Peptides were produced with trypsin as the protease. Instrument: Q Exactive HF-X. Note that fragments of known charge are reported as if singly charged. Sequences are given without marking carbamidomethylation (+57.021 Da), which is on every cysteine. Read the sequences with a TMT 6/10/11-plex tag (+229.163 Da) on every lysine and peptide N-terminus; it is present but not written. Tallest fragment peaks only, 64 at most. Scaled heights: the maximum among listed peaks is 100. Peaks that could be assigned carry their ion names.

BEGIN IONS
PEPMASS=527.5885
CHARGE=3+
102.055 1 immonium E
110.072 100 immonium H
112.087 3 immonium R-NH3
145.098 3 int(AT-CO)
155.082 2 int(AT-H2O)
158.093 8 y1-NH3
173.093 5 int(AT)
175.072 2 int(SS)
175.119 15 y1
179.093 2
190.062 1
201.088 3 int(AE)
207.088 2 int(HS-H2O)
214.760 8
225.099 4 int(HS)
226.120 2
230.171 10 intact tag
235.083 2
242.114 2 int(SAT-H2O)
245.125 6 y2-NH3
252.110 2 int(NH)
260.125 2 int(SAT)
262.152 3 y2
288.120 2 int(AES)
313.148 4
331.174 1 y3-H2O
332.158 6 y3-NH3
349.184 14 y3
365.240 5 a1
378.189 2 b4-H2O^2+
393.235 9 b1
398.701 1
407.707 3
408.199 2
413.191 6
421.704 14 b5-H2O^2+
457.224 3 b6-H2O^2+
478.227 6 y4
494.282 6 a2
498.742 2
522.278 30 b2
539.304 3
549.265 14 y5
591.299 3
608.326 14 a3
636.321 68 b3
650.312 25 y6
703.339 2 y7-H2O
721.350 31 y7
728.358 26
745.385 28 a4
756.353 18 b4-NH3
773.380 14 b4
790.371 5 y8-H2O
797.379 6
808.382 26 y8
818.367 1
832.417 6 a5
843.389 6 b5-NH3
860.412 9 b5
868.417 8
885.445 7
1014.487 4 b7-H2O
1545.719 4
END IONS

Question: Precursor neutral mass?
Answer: It is 1579.744 Da, since (m/z − 1.00728) × 3 gives that value.

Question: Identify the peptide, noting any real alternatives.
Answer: YENHSATAESSR
Confidence: 99%